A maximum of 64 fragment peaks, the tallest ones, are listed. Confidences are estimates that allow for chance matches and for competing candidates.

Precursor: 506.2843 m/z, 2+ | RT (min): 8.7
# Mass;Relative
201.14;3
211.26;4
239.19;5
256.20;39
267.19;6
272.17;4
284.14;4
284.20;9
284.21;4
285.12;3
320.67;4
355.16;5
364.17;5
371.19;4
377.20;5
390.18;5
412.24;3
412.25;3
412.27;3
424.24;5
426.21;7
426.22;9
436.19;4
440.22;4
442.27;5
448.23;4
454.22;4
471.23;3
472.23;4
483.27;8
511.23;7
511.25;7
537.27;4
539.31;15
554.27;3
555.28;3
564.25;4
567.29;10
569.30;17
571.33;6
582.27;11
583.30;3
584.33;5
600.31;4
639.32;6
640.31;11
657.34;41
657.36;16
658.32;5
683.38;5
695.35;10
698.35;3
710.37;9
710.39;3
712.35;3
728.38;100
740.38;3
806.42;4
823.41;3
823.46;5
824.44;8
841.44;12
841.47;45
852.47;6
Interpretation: [Carbamidomethyl]-LLASSAHQK (likely, 70%)
Observed mass: 1010.554 Da
Assignments: 256.20 = a2, 284.20 = b2, 412.24 = y3, 442.27 = b4, 483.27 = y4, 640.31 = y6-NH3, 657.34 = y6, 710.37 = y7-H2O, 728.38 = y7, 823.46 = y8-H2O, 824.44 = y8-NH3, 841.47 = y8

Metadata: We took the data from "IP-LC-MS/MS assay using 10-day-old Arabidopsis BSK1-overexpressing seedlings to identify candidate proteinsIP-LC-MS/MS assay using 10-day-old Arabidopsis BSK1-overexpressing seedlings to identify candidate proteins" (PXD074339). Source species: Arabidopsis thaliana. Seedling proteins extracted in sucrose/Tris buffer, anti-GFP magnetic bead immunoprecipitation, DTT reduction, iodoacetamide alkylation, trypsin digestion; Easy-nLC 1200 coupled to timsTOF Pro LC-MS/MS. Cleaved with trypsin. Spectra were recorded on timsTOF Pro using CID fragmentation.